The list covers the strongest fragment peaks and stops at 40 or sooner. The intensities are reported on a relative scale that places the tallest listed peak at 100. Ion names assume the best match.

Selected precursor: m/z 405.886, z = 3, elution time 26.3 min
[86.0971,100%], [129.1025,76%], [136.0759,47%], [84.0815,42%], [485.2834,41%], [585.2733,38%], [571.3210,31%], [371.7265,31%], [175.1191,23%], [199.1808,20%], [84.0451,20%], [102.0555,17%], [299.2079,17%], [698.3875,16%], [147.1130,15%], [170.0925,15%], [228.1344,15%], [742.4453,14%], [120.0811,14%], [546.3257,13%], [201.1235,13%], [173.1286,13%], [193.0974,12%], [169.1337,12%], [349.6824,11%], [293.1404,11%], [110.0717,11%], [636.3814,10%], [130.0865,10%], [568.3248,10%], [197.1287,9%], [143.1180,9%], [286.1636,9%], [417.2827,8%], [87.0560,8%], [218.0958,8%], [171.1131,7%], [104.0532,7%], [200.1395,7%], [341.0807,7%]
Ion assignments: y1+ = 147.11 | y4+ = 417.28 | y5+ = 546.33 | y7+ = 742.45 | y7++ = 371.73 | y1-H2O+ = 129.10 | y1-NH3+ = 130.09 | a1+ = 87.06 | a2+ = 218.10 | immonium E-H2O = 84.05 | immonium K-NH3 = 84.08 | immonium E = 102.06 | immonium M = 104.05
First choice: NMEVPVEAAKK
Assignment confidence: 0.90
Close rivals: none in contention
Modified residues: none
Elemental formula: C52H90N14O17S
Calculated monoisotopic mass: 1214.6329 Da
Bonds covered: 4 of 10
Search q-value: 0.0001
Measured neutral mass: 1214.636 Da
Residues the ladder does not order: N1-V4, P5-V6, A8-K10

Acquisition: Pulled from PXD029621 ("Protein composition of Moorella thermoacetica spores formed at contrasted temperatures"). The biological material was derived from Moorella thermoacetica ATCC 39073. Protein digestion was performed with trypsin. Mass spectrometer Exactive Plus, fragmentation HCD.